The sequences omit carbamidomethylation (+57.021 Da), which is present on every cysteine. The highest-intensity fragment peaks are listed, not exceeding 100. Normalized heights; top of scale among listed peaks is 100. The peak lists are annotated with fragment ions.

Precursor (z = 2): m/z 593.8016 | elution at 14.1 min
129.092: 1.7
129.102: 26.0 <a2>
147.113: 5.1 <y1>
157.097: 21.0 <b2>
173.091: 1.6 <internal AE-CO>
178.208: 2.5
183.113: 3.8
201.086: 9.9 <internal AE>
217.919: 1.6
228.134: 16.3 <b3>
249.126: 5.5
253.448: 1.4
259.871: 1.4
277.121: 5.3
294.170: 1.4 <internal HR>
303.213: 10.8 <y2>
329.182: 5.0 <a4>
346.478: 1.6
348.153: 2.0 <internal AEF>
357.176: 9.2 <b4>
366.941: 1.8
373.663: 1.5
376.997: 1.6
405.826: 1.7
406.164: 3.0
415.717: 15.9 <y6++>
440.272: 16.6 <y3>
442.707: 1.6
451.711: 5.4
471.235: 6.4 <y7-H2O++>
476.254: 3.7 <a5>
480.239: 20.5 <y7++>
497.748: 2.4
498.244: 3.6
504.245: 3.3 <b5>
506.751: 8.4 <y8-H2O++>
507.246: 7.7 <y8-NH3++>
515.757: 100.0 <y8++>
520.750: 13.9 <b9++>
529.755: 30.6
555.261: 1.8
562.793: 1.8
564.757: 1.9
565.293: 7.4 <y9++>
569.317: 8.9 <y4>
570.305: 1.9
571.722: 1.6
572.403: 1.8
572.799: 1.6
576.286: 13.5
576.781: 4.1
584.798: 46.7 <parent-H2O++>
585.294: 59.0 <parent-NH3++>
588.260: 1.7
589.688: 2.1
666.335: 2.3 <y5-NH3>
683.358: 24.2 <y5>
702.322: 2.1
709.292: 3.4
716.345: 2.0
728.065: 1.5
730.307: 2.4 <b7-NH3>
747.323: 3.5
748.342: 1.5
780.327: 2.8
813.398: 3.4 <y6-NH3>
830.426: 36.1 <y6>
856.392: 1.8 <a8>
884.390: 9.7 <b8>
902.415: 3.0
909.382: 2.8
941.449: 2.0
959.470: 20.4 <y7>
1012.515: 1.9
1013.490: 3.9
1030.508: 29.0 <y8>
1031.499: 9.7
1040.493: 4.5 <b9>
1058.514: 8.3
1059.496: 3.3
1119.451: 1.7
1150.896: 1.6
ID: GVAEFNEHRK - confident
Chemical formula: C51H79N17O16; Matched intensity: 77%; Bonds covered: 9 of 9; Precursor neutral mass: 1185.589 Da; Residues whose order the peaks leave open: none

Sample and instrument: Recorded for this sample: run type: standard. Note that fragmentation was by HCD. Material: synthetic peptides.